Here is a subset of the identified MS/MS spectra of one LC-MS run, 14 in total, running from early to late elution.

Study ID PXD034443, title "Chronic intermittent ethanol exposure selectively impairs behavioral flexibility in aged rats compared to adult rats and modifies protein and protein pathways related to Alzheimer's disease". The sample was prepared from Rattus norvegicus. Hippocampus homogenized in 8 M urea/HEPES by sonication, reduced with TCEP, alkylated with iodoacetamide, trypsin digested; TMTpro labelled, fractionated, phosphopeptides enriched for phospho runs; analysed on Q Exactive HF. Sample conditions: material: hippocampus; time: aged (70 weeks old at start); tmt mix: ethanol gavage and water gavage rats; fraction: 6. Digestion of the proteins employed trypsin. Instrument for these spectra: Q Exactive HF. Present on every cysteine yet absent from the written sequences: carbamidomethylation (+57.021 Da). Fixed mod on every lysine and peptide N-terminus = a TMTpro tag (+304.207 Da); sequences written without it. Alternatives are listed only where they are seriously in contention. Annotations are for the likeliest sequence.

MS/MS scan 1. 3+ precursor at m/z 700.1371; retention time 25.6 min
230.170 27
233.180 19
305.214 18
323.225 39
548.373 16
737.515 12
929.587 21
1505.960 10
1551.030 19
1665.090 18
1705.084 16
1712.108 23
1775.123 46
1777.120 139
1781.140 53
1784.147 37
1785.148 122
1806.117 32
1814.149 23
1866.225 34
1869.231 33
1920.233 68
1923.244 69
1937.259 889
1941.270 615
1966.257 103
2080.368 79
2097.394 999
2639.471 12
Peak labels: [(548.373, "y2 +PK"), (929.587, "y5 +PQR"), (737.515, "b1 +K"), (1551.030, "b5"), (305.214, "tag ion")]
Candidate sequences:
1) KKPQRPK - 90%
Precursor neutral mass: 2097.389 Da

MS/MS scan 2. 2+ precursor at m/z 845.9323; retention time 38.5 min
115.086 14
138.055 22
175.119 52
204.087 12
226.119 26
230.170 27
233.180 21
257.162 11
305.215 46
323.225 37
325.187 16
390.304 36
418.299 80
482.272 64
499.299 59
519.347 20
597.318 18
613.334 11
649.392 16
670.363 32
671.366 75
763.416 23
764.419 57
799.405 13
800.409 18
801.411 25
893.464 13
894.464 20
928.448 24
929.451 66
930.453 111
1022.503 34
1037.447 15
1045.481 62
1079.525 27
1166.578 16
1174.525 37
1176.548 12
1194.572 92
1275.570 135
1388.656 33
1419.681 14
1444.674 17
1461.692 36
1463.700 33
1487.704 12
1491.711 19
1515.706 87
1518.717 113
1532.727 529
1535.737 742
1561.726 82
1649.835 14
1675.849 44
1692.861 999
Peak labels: [(175.119, "y1 +R"), (499.299, "y4 +PQV"), (670.363, "y6 +GN"), (799.405, "y7 +E"), (928.448, "y8 +E"), (418.299, "b1 +L"), (519.347, "b2 +T"), (763.416, "b4 +ED"), (257.162, "y2-NH3"), (482.272, "y4-NH3"), (390.304, "a1"), (305.215, "tag ion")]
Candidate sequences:
1) LTEDEEGNPQVR - 90%
Precursor neutral mass: 1689.850 Da

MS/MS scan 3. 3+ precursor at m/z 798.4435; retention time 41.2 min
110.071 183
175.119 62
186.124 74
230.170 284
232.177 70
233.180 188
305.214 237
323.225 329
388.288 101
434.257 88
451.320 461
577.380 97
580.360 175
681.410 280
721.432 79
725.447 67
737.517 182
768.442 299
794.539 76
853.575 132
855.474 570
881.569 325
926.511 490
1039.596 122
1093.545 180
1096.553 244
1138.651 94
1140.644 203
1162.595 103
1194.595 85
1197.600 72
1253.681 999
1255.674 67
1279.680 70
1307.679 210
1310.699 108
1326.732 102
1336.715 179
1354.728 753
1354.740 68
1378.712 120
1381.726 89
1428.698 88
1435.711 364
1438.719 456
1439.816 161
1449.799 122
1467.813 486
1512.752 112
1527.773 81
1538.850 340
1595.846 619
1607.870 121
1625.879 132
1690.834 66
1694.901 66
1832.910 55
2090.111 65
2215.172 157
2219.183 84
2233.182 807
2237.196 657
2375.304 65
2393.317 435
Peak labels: [(451.320, "y1 +K"), (580.360, "y2 +E"), (681.410, "y3 +T"), (768.442, "y4 +S"), (855.474, "y5 +S"), (926.511, "y6 +A"), (1039.596, "y7 +L"), (1140.644, "y8 +T"), (1255.674, "y9 +D"), (1512.752, "y11 +PC"), (737.517, "b1 +K"), (794.539, "b2 +G"), (881.569, "b3 +S"), (1138.651, "b5 +PC"), (1253.681, "b6 +D"), (1354.728, "b7 +T"), (1467.813, "b8 +L"), (1538.850, "b9 +A"), (1625.879, "b10 +S"), (1336.715, "b7-H2O"), (1449.799, "b8-H2O"), (1607.870, "b10-H2O"), (1694.901, "b11-H2O"), (853.575, "a3"), (1326.732, "a7"), (1439.816, "a8"), (2393.317, "prec"), (305.214, "tag ion")]
Candidate sequences:
1) KGSPCDTLASSTEK - 99%
Precursor neutral mass: 2392.309 Da

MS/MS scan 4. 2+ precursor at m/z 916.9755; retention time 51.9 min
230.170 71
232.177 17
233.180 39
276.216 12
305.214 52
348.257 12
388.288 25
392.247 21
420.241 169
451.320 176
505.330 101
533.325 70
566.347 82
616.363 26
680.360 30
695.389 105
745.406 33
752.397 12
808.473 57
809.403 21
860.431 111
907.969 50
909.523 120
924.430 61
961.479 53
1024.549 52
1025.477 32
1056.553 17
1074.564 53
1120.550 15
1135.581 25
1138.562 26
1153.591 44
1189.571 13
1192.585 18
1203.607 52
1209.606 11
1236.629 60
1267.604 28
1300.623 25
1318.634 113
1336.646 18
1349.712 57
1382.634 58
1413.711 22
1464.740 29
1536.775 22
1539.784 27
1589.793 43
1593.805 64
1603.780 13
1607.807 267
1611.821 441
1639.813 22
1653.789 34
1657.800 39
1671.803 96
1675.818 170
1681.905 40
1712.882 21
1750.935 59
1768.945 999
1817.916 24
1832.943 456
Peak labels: [(451.320, "y1 +K"), (566.347, "y2 +D"), (695.389, "y3 +E"), (808.473, "y4 +I"), (909.523, "y5 +T"), (1024.549, "y6 +D"), (1153.591, "y7 +E"), (1300.623, "y8 +M[Oxidation]"), (1413.711, "y9 +I"), (420.241, "b1 +D"), (533.325, "b2 +I"), (680.360, "b3 +M[Oxidation]"), (809.403, "b4 +E"), (924.430, "b5 +D"), (1025.477, "b6 +T"), (1138.562, "b7 +I"), (1267.604, "b8 +E"), (1382.634, "b9 +D"), (1135.581, "y7-H2O"), (1236.629, "y8-CH4SO"), (1349.712, "y9-CH4SO"), (616.363, "b3-CH4SO"), (745.406, "b4-CH4SO"), (860.431, "b5-CH4SO"), (961.479, "b6-CH4SO"), (1074.564, "b7-CH4SO"), (1120.550, "b7-H2O"), (1203.607, "b8-CH4SO"), (1318.634, "b9-CH4SO"), (392.247, "a1"), (505.330, "a2"), (907.969, "prec-H2O(2+)"), (1832.943, "prec"), (305.214, "tag ion")]
Candidate sequences:
1) DIM[Oxidation]EDTIEDK - 99%
Precursor neutral mass: 1831.936 Da

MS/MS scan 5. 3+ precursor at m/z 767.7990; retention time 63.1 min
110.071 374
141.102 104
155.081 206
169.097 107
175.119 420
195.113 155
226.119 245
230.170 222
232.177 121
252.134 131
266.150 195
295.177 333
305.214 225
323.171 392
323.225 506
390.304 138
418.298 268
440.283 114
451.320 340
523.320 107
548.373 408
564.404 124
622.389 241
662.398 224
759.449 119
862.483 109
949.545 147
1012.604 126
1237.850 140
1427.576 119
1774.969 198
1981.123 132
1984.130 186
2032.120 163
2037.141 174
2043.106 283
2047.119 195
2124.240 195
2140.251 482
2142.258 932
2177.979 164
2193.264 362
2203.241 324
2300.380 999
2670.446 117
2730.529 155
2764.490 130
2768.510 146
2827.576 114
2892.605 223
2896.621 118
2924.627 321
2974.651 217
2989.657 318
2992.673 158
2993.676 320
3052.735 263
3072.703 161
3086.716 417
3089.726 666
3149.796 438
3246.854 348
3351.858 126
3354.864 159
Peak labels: [(451.320, "y1 +K"), (564.404, "y2 +L"), (1237.850, "y5 +KQL"), (418.298, "b1 +I"), (862.483, "b5"), (390.304, "a1"), (305.214, "tag ion")]
Candidate sequences:
1) ITVEDSDKQLLK - 90%
Precursor neutral mass: 2300.375 Da

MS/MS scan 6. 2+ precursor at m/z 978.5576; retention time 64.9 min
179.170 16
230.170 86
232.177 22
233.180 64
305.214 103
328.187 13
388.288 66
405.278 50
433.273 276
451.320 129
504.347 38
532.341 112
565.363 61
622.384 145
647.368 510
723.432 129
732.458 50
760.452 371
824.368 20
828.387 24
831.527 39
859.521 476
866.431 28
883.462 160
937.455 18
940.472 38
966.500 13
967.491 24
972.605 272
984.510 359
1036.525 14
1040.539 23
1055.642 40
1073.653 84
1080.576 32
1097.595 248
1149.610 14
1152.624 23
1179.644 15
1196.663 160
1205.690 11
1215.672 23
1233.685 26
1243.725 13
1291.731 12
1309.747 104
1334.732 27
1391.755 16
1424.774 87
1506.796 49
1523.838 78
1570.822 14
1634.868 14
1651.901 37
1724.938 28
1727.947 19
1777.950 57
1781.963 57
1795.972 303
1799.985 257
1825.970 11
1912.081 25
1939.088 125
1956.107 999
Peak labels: [(451.320, "y1 +K"), (565.363, "y2 +N"), (622.384, "y3 +G"), (723.432, "y4 +T"), (883.462, "y5 +C"), (984.510, "y6 +T"), (1097.595, "y7 +I"), (1196.663, "y8 +V"), (1309.747, "y9 +I"), (1424.774, "y10 +D"), (1523.838, "y11 +V"), (433.273, "b1 +Q"), (532.341, "b2 +V"), (647.368, "b3 +D"), (760.452, "b4 +I"), (859.521, "b5 +V"), (972.605, "b6 +I"), (1073.653, "b7 +T"), (1233.685, "b8 +C"), (1334.732, "b9 +T"), (1391.755, "b10 +G"), (866.431, "y5-NH3"), (966.500, "y6-H2O"), (967.491, "y6-NH3"), (1080.576, "y7-NH3"), (1179.644, "y8-NH3"), (1291.731, "y9-H2O"), (1055.642, "b7-H2O"), (1215.672, "b8-H2O"), (405.278, "a1"), (504.347, "a2"), (732.458, "a4"), (831.527, "a5"), (1205.690, "a8"), (1956.107, "prec"), (328.187, "internal-VDI"), (305.214, "tag ion")]
Candidate sequences:
1) QVDIVITCTGNK - 99%
Precursor neutral mass: 1955.101 Da

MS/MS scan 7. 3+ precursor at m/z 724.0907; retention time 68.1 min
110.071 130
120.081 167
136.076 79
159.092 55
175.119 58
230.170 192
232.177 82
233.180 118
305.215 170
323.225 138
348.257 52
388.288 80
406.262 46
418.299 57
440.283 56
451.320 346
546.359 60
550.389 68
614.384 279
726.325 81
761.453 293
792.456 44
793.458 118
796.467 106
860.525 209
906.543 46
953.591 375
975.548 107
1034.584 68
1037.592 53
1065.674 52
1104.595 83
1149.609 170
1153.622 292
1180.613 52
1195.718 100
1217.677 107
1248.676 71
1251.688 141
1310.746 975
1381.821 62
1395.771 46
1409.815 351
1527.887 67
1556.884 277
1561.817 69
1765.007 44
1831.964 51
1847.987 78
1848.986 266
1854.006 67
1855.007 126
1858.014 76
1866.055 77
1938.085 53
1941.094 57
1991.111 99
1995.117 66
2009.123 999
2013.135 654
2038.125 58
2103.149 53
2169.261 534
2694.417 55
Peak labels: [(451.320, "y1 +K"), (614.384, "y2 +Y"), (761.453, "y3 +F"), (860.525, "y4 +V"), (975.548, "y5 +D"), (1104.595, "y6 +E"), (1217.677, "y7 +I"), (1765.007, "y9 +KD"), (406.262, "b1 +T"), (953.591, "b3 +KD"), (1195.718, "b5 +IE"), (1310.746, "b6 +D"), (1409.815, "b7 +V"), (1556.884, "b8 +F"), (1381.821, "a7"), (120.081, "immonium F"), (136.076, "immonium Y"), (305.215, "tag ion")]
Candidate sequences:
1) TKDIEDVFYK - 99%
Precursor neutral mass: 2169.250 Da

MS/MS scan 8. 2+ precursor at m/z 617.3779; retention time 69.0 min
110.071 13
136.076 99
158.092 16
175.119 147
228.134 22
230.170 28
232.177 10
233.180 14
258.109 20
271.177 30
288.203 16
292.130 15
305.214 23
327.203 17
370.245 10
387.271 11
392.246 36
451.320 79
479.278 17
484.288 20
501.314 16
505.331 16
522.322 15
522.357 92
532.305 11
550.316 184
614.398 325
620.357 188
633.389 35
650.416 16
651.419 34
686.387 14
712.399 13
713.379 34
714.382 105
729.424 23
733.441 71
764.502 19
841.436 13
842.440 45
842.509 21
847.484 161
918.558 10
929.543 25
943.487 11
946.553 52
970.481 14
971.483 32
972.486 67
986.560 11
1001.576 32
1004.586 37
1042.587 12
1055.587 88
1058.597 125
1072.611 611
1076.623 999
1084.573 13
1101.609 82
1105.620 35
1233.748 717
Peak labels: [(175.119, "y1 +R"), (288.203, "y2 +L"), (387.271, "y3 +V"), (501.314, "y4 +N"), (614.398, "y5 +I"), (729.424, "y6 +D"), (842.509, "y7 +L"), (392.246, "b1 +S"), (505.331, "b2 +L"), (620.357, "b3 +D"), (733.441, "b4 +I"), (847.484, "b5 +N"), (946.553, "b6 +V"), (158.092, "y1-NH3"), (271.177, "y2-NH3"), (370.245, "y3-NH3"), (484.288, "y4-NH3"), (712.399, "y6-NH3"), (918.558, "a6"), (1233.748, "prec"), (327.203, "internal-INV"), (305.214, "tag ion")]
Candidate sequences:
1) SLDINVLR - 99%
Precursor neutral mass: 1232.741 Da
Probably co-isolated: SSAYQELLQAK/3 at m/z 616.02, with y1 451.320, b2 479.278, y2 522.357, b3 550.316, y3 650.416, b4 713.379, b5 841.436, b6 970.481

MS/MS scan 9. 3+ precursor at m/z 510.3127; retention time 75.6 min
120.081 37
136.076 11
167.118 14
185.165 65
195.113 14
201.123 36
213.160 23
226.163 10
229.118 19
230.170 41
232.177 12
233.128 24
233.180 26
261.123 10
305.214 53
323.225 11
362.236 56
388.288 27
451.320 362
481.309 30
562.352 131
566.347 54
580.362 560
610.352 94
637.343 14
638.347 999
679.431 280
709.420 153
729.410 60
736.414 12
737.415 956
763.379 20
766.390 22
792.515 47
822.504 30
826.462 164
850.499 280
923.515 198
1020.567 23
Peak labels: [(451.320, "y1 +K"), (226.163, "y1(2+)"), (580.362, "y2 +E"), (679.431, "y3 +V"), (792.515, "y4 +L"), (362.236, "b1 +G"), (638.347, "b3 +FE"), (737.415, "b4 +V"), (850.499, "b5 +L"), (562.352, "y2-H2O"), (481.309, "a2"), (610.352, "a3"), (709.420, "a4"), (822.504, "a5"), (185.165, "internal-VL-CO"), (201.123, "internal-EV-CO"), (213.160, "internal-VL"), (229.118, "internal-EV"), (120.081, "immonium F"), (305.214, "tag ion")]
Candidate sequences:
1) GFEVLVEK - 99%
Precursor neutral mass: 1527.916 Da

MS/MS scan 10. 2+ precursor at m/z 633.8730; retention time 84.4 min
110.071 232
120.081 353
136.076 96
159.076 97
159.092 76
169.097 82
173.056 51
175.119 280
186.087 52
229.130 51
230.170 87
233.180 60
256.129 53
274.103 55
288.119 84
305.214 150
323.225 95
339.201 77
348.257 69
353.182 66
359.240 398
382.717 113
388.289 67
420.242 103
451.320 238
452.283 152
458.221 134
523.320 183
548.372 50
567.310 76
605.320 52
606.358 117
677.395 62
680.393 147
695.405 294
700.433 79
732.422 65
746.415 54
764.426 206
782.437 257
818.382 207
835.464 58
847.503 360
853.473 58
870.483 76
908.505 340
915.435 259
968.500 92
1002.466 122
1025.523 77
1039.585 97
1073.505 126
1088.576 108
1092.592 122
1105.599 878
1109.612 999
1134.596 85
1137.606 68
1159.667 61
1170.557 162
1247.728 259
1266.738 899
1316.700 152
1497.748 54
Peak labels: [(175.119, "y1 +R"), (359.240, "y3 +IA"), (700.433, "y6 +LLD"), (847.503, "y7 +F"), (420.242, "b1 +D"), (567.310, "b2 +F"), (680.393, "b3 +L"), (908.505, "b5 +LD"), (229.130, "y2-NH3"), (1266.738, "prec"), (120.081, "immonium F"), (305.214, "tag ion")]
Candidate sequences:
1) DFLLDIAR - 98%
Precursor neutral mass: 1265.731 Da

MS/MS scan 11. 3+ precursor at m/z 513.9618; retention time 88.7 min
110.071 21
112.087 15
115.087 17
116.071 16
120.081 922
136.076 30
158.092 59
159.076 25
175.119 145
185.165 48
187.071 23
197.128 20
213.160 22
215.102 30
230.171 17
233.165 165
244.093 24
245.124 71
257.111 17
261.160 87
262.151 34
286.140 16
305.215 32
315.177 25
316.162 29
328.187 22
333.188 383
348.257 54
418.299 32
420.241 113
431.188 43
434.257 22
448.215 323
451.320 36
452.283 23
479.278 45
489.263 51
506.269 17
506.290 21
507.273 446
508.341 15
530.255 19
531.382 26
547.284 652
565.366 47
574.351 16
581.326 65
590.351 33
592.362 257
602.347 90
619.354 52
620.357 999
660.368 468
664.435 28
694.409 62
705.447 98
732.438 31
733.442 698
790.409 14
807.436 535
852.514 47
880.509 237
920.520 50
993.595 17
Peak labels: [(175.119, "y1 +R"), (262.151, "y2 +S"), (333.188, "y3 +A"), (448.215, "y4 +D"), (547.284, "y5 +V"), (660.368, "y6 +L"), (807.436, "y7 +F"), (920.520, "y8 +I"), (420.241, "b1 +D"), (507.273, "b2 +S"), (620.357, "b3 +L"), (733.442, "b4 +I"), (880.509, "b5 +F"), (993.595, "b6 +L"), (158.092, "y1-NH3"), (245.124, "y2-NH3"), (315.177, "y3-H2O"), (316.162, "y3-NH3"), (431.188, "y4-NH3"), (530.255, "y5-NH3"), (790.409, "y7-NH3"), (489.263, "b2-H2O"), (602.347, "b3-H2O"), (479.278, "a2"), (592.362, "a3"), (705.447, "a4"), (852.514, "a5"), (159.076, "internal-AS"), (185.165, "internal-LV-CO"), (187.071, "internal-DA"), (213.160, "internal-LV"), (215.102, "internal-VD"), (233.165, "internal-IF-CO"), (261.160, "internal-IF"), (286.140, "internal-VDA"), (328.187, "internal-LVD"), (112.087, "immonium R-NH3"), (120.081, "immonium F"), (305.215, "tag ion")]
Candidate sequences:
1) DSLIFLVDASR - 99%
Precursor neutral mass: 1538.864 Da

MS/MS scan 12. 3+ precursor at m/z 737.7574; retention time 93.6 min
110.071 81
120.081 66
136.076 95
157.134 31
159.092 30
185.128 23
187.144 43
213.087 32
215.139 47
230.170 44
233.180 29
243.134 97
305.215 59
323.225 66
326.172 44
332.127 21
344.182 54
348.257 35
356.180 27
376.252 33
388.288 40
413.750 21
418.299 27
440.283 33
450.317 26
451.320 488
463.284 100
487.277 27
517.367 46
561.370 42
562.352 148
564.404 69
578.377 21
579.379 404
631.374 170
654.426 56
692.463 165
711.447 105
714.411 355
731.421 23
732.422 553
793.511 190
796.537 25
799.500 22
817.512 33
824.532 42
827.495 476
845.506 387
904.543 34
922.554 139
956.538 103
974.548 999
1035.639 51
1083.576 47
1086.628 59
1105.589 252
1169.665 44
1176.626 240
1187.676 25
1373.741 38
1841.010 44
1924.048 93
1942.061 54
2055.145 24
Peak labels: [(451.320, "y1 +K"), (579.379, "y2 +Q"), (692.463, "y3 +L"), (793.511, "y4 +T"), (922.554, "y5 +E"), (1035.639, "y6 +I"), (376.252, "b1 +A"), (463.284, "b2 +S"), (631.374, "b4 +PA"), (732.422, "b5 +T"), (845.506, "b6 +I"), (974.548, "b7 +E"), (1105.589, "b8 +M"), (1176.626, "b9 +A"), (561.370, "y2-H2O"), (562.352, "y2-NH3"), (904.543, "y5-H2O"), (731.421, "y10-H2O(2+)"), (714.411, "b5-H2O"), (827.495, "b6-H2O"), (956.538, "b7-H2O"), (348.257, "a1"), (817.512, "a6"), (157.134, "internal-AI-CO"), (185.128, "internal-AI"), (187.144, "internal-TI-CO"), (215.139, "internal-TI"), (243.134, "internal-IE"), (326.172, "internal-TIE-H2O"), (332.127, "internal-EMA"), (344.182, "internal-TIE"), (305.215, "tag ion")]
Candidate sequences:
1) ASPATIEMAIETLQK - 99%
Precursor neutral mass: 2210.250 Da

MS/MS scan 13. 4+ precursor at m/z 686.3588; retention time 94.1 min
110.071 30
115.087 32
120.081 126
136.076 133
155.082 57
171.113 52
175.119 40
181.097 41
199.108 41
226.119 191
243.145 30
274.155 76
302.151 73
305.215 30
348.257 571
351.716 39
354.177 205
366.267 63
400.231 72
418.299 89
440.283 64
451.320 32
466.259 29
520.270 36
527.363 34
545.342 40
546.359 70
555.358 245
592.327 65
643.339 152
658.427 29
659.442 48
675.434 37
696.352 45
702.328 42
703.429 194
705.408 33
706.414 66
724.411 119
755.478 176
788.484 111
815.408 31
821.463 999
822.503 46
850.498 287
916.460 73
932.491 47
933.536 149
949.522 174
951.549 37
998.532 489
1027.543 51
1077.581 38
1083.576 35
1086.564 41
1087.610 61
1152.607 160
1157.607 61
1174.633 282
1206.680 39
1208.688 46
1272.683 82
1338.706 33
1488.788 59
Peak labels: [(175.119, "y1 +R"), (545.342, "y5"), (658.427, "y6 +L"), (755.478, "y7 +P"), (418.299, "b1 +L"), (546.359, "b2 +Q"), (659.442, "b3 +L"), (788.484, "b4 +E"), (951.549, "b5 +Y"), (1338.706, "b8 +CNL"), (643.339, "y12-H2O(2+)"), (933.536, "b5-H2O"), (136.076, "immonium Y"), (305.215, "tag ion")]
Candidate sequences:
1) LQLEYCNLTATSCEPLASVLR - 99%
Precursor neutral mass: 2741.406 Da

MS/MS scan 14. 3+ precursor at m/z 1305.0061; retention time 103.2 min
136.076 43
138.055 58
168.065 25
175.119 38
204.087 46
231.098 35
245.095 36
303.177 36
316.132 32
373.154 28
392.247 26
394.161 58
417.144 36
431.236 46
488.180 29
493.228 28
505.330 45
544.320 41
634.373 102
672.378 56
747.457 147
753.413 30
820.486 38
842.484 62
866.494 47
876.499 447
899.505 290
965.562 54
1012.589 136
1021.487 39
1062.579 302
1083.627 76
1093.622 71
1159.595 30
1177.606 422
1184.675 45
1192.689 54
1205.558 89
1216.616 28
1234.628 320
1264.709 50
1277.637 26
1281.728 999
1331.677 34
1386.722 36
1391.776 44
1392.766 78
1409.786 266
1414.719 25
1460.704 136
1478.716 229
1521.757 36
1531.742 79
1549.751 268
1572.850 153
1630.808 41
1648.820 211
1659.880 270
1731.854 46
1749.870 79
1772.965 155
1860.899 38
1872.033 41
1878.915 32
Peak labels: [(175.119, "y1 +R"), (303.177, "y2 +Q"), (431.236, "y3 +Q"), (544.320, "y4 +L"), (672.378, "y5 +Q"), (842.484, "y7 +GL"), (899.505, "y8 +G"), (1012.589, "y9 +L"), (1083.627, "y10 +A"), (1184.675, "y11 +T"), (1281.728, "y12 +P"), (1409.786, "y13 +Q"), (1572.850, "y14 +Y"), (1659.880, "y15 +S"), (1772.965, "y16 +I"), (1872.033, "y17 +V"), (392.247, "b1 +S"), (505.330, "b2 +I"), (634.373, "b3 +E"), (747.457, "b4 +L"), (876.499, "b5 +E"), (1062.579, "b6 +W"), (1177.606, "b7 +D"), (1234.628, "b8 +G"), (1331.677, "b9 +P"), (1478.716, "b10 +M[Oxidation]"), (1549.751, "b11 +A"), (1648.820, "b12 +V"), (1749.870, "b13 +T"), (1878.915, "b14 +E"), (1264.709, "y12-NH3"), (1391.776, "y13-H2O"), (1392.766, "y13-NH3"), (1159.595, "b7-H2O"), (1216.616, "b8-H2O"), (1414.719, "b10-CH4SO"), (1460.704, "b10-H2O"), (1531.742, "b11-H2O"), (1630.808, "b12-H2O"), (1731.854, "b13-H2O"), (1860.899, "b14-H2O"), (1521.757, "a11"), (231.098, "internal-TE"), (245.095, "internal-PM[Oxidation]"), (316.132, "internal-PM[Oxidation]A"), (373.154, "internal-GPM[Oxidation]A"), (394.161, "internal-TEY"), (417.144, "internal-DGPM[Oxidation]"), (488.180, "internal-EWDG"), (493.228, "internal-VTEY"), (136.076, "immonium Y")]
Candidate sequences:
1) SIELEWDGPM[Oxidation]AVTEYVISYQPTALGGLQLQQR - 99%
Precursor neutral mass: 3911.996 Da